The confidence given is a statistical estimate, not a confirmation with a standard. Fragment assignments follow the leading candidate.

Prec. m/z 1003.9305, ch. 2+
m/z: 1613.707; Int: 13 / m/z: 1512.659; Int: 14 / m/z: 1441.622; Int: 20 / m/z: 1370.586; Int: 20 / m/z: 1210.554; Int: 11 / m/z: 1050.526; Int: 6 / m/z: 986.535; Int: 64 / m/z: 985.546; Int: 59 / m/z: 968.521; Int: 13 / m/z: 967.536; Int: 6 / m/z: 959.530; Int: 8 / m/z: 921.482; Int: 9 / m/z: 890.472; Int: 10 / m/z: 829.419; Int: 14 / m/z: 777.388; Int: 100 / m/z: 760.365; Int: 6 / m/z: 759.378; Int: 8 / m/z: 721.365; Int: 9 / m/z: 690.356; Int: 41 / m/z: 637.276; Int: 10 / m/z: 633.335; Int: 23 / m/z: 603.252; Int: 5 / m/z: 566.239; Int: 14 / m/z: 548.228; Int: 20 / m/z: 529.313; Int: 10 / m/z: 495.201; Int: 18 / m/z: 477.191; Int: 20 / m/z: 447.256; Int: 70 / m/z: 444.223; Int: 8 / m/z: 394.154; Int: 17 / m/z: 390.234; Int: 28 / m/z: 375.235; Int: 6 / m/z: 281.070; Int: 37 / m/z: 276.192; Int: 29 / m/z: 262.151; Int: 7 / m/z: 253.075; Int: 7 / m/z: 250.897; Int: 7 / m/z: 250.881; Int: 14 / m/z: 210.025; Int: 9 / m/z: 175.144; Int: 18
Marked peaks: y2+ (262.151), y3+ (375.235), y6+ (721.365), y8+ (921.482), y9+ (1050.526), y10+ (1210.554), y11+ (1370.586), y12+ (1441.622), y13+ (1512.659), y14+ (1613.707), b2+ (281.070), b3+ (394.154), b4+ (495.201), b5+ (566.239), b6+ (637.276), b4-H2O+ (477.191), b5-H2O+ (548.228), a2+ (253.075)
Possible sequences:
#1 C[+39.9949]HLTAAC[+57.0215]C[+57.0215]ESLSC[+57.0215]VISR | 75%

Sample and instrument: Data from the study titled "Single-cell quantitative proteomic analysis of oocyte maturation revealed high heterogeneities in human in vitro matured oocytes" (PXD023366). Sample from Homo sapiens. Conditions of this sample: material: oocyte (single cell); time: germinal vesicle stage; treatment: none (immature). Proteolytic enzyme: trypsin. MS2 spectra: HCD, acquired on Q Exactive HF.